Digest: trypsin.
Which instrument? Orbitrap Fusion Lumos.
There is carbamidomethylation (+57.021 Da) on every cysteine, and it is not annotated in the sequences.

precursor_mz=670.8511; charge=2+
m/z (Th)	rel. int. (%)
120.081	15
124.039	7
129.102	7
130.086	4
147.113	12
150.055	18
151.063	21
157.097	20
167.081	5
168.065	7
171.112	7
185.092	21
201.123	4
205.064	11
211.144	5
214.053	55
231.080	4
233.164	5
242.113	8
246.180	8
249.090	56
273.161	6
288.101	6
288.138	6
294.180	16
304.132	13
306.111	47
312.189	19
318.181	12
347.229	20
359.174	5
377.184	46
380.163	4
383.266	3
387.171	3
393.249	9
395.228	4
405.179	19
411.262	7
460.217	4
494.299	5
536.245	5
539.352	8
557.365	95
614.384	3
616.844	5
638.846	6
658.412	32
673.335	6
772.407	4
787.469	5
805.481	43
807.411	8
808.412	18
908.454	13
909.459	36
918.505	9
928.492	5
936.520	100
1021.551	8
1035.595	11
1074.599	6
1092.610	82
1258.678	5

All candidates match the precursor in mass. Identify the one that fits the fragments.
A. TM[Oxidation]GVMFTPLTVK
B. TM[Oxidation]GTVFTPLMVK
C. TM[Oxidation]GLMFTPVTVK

The answer is A. b and y ions matched in the spectrum: 12 for A, 6 for B and 7 for C.

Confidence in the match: high, 99%
Marked peaks: 120.081 immonium F; 129.102 y1-H2O; 130.086 y1-NH3; 147.113 y1; 157.097 internal GV; 185.092 b2-CH4SO; 201.123 internal TV; 205.064 internal M[Oxidation]G; 211.144 internal PL; 231.080 b2-H2O; 242.113 b3-CH4SO; 246.180 y2; 249.090 b2; 288.101 b3-H2O; 288.138 internal GVM; 294.180 internal TPL-H2O; 304.132 internal M[Oxidation]GV; 306.111 b3; 312.189 internal TPL; 347.229 y3; 377.184 a4; 380.163 internal MFT; 387.171 b4-H2O; 405.179 b4; 411.262 internal PLTV; 539.352 y5-H2O; 557.365 y5; 638.846 precursor-CH4SO++; 658.412 y6; 787.469 y7-H2O; 805.481 y7; 918.505 y8-H2O; 936.520 y8; 1035.595 y9; 1074.599 y10-H2O; 1092.610 y10